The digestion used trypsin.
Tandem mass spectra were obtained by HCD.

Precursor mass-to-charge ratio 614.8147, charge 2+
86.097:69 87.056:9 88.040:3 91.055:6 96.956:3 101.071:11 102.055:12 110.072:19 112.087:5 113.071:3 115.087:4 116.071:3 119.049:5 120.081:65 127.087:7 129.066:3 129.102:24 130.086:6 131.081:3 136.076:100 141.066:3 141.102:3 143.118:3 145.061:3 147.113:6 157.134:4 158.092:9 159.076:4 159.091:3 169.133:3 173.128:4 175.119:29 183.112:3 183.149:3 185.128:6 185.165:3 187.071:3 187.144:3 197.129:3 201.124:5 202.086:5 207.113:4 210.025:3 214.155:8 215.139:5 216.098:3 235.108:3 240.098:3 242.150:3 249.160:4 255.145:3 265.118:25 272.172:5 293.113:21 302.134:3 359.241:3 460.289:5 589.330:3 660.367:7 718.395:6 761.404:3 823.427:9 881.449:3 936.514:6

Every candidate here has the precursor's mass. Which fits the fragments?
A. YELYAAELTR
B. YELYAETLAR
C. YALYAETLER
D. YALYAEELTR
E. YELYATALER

B, YELYAETLAR. The matched b and y ions number 6 for A, 8 for B, 3 for C, 3 for D and 6 for E.

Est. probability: 0.99
Peak labels: 136.076 imm Y | 86.097 imm L/I | 175.119 y1 | 265.118 a2 | 293.113 b2 | 102.055 imm E | 823.427 y7 | 158.092 y1-NH3 | 660.367 y6 | 185.128 LA internal | 936.514 y8 | 215.139 TL internal | 112.087 imm R-NH3 | 460.289 y4 | 157.134 LA-CO internal | 207.113 YA-CO internal | 187.144 TL-CO internal | 589.330 y5 | 302.134 AET internal | 197.129 TL-H2O internal | 235.108 YA internal | 359.241 y3